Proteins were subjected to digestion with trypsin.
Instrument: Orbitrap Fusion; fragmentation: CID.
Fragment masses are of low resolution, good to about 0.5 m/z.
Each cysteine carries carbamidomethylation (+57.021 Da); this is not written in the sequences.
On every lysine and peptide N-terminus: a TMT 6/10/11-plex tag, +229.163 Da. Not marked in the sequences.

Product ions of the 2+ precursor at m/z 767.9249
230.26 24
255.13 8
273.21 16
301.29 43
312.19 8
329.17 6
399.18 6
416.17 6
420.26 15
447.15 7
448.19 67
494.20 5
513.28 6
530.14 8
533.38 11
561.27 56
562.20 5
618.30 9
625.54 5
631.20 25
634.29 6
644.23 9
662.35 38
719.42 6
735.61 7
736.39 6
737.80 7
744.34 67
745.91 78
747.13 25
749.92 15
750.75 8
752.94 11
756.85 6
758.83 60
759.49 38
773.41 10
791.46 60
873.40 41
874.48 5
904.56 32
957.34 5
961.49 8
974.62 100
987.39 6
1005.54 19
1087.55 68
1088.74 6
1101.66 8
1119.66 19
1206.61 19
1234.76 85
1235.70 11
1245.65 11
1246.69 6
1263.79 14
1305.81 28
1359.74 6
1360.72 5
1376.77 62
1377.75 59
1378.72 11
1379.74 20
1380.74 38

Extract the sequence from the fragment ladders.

The precursor has m/z 767.9249 and charge 2+, which gives a neutral mass of 1533.835 Da.

y series (read from the C-terminus; start 19.018, water plus a proton):
y? 329.17: +310.15 = tentatively F + Y, or M(+15.99) + Y, order unknown
y? 416.17: +87.00 = S
y? 530.14: +113.97 = N
y? 631.20: +101.06 = T
y? 744.34: +113.14 = L/I
y? 873.40: +129.06 = E
y? 974.62: +101.22 = T
y? 1087.55: +112.93 = L/I
y? 1234.76: +147.21 = F
From the last y ion to the whole peptide (MH+): 300.08 = A with the terminal +229.16

b series, read from the N-terminus, beginning at a proton (1.007):
b1 301.29: +300.28 = A with the terminal +229.16
b2 448.19: +146.90 = F
b3 561.27: +113.08 = L/I
b4 662.35: +101.08 = T
b5 791.46: +129.11 = E
b6 904.56: +113.10 = L/I
b7 1005.54: +100.98 = T
b8 1119.66: +114.12 = N
b9 1206.61: +86.95 = S
b10 1263.79: +57.18 = G
From: last b ion; to: whole peptide (MH+ - H2O); difference: 253.04 = tentatively P + R, order unknown

That gives AFLTELTNSG<gap 253.04>; these steps do not settle the rest. Mass does not tell L from I, so L stands for either.

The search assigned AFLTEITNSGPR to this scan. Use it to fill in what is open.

- PR: calculated 253.154, observed 253.04
Whole peptide: calculated 1533.835 Da, measured 1533.835.

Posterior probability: 99%
Peak annotations: y3 (329.17) | y4 (416.17) | y5 (530.14) | y6 (631.20) | y7 (744.34) | y8 (873.40) | y9 (974.62) | y10 (1087.55) | y11 (1234.76) | y11 2+ (618.30) | b1 (301.29) | b2 (448.19) | b3 (561.27) | b4 (662.35) | b5 (791.46) | b6 (904.56) | b7 (1005.54) | b8 (1119.66) | b9 (1206.61) | b10 (1263.79) | y2-NH3 (255.13) | y3-NH3 (312.19) | y4-NH3 (399.18) | y5-NH3 (513.28) | y9-NH3 (957.34) | b4-H2O (644.23) | b5-H2O (773.41) | b7-H2O (987.39) | b8-H2O (1101.66) | b10-H2O (1245.65) | a1 (273.21) | a2 (420.26) | a3 (533.38) | a4 (634.29) | p-H2O 2+ (758.83) | b3 iso1 (562.20) | y8 iso1 (874.48) | y10 iso1 (1088.74) | y11 iso1 (1235.70)